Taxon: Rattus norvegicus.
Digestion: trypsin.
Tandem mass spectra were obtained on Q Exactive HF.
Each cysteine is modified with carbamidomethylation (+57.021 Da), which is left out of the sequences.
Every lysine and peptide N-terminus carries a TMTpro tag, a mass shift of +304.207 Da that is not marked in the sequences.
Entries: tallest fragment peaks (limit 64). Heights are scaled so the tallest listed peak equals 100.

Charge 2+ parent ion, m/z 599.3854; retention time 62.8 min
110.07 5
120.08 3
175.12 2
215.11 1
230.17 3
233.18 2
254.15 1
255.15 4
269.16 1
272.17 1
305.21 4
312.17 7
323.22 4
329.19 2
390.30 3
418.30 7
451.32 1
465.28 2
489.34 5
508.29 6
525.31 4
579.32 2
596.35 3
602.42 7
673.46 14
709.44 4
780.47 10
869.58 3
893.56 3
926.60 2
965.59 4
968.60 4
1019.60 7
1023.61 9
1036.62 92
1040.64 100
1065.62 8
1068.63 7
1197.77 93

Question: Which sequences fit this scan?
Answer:
  LALAPVGPR | 99%

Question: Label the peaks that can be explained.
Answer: 175.12: y1; 272.17: y2; 329.19: y3; 525.31: y5; 596.35: y6; 709.44: y7; 780.47: y8; 418.30: b1; 489.34: b2; 602.42: b3; 673.46: b4; 869.58: b6; 926.60: b7; 255.15: y2-17; 312.17: y3-17; 508.29: y5-17; 579.32: y6-17; 390.30: a1; 1197.77: p; 305.21: intact tag

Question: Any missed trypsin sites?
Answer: No.

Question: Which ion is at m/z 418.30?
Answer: The signal at m/z 418.30 corresponds to b1, namely the first residue (L), charge 1+.

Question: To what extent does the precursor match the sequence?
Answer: -0.3 ppm, based on a calculated m/z of 599.3856.

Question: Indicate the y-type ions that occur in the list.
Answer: y1, y2, y3, y5, y6, y7 and y8.